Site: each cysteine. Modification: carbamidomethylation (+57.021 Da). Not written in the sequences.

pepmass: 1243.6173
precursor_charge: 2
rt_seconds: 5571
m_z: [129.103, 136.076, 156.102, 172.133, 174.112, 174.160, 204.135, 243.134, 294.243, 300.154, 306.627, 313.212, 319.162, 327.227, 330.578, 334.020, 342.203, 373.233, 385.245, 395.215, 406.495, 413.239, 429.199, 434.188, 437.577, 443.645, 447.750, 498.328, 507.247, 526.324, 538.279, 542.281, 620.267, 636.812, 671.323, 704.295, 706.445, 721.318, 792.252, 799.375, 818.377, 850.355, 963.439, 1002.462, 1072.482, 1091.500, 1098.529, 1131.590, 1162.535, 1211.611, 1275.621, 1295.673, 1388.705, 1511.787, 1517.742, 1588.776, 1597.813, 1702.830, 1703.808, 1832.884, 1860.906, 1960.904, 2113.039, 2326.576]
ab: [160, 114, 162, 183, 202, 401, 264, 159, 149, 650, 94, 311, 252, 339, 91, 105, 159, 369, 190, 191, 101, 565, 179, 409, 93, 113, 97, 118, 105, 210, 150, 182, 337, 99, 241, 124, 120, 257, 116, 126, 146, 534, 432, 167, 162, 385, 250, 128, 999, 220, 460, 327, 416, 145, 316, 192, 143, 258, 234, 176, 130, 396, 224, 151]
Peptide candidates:
1. LADLIEENAELLAQIETWDN(+0.98)GK | 99%
Molecular formula: C109H172N26O40; Calculated mass: 2485.2224 Da; Error: -1.0 ppm; Protein: Aldehyde dehydrogenase (NAD(P)(+)) (ALD5, A0A1D8PGT5); Protein positions: 93-114
What each peak is:
* 129.103 = y1-H2O
* 204.135 = y2
* 243.134 = IE internal
* 300.154 = b3
* 319.162 = y3
* 342.203 = DLI internal
* 385.245 = a4
* 413.239 = b4
* 434.188 = y4
* 498.328 = a5
* 526.324 = b5
* 620.267 = y5
* 704.295 = y6-NH3
* 721.318 = y6
* 850.355 = y7
* 963.439 = y8
* 1091.500 = y9
* 1098.529 = b10
* 1162.535 = y10
* 1211.611 = b11
* 1275.621 = y11
* 1388.705 = y12
* 1517.742 = y13
* 1588.776 = y14
* 1702.830 = y15
* 1960.904 = y17

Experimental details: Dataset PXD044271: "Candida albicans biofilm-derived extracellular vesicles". Sample organism: Candida albicans. Sample details: strain: SC5314; material: biofilm-derived extracellular vesicles; medium: RPMI 1640 with HEPES; time: 48 h biofilm growth. The digesting enzyme was trypsin. Note that the instrument was Q Exactive HF.